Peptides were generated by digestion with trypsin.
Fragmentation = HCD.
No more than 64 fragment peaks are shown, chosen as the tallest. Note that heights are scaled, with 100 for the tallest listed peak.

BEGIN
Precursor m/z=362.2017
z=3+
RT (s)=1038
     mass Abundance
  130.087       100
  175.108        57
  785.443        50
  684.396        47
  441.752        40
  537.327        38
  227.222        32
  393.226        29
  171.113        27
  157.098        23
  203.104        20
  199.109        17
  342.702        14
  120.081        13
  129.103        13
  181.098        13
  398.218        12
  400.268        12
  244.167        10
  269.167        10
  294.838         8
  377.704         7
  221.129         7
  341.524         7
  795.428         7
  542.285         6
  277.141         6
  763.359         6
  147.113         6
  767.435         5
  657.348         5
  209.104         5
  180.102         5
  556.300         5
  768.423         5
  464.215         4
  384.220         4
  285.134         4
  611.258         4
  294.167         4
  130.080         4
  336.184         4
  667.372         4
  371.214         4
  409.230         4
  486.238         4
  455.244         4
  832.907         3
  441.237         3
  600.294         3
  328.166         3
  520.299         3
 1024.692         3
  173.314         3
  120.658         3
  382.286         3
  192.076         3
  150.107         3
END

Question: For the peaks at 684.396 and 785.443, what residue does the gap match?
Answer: Observed 101.047, residue mass 101.048, matched to threonine (T).

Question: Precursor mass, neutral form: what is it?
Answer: 1083.583 Da, from (m/z − 1.00728) × 3.

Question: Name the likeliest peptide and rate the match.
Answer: TTPTFHRPK - 99%

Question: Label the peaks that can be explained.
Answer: 147.113: y1, 244.167: y2, 400.268: y3, 537.327: y4, 269.167: y4++, 684.396: y5, 342.702: y5++, 785.443: y6, 393.226: y6++, 441.752: y7++, 294.838: y7+++, 203.104: b2, 129.103: y1-H2O, 130.087: y1-NH3, 520.299: y4-NH3, 667.372: y5-NH3, 767.435: y6-H2O, 768.423: y6-NH3, 384.220: y6-H2O++, 175.108: a2, 171.113: internal TP-CO, 181.098: internal TP-H2O, 199.109: internal TP, 285.134: internal FH, 294.167: internal HR, 441.237: internal FHR, 542.285: internal TFHR, 120.081: F immonium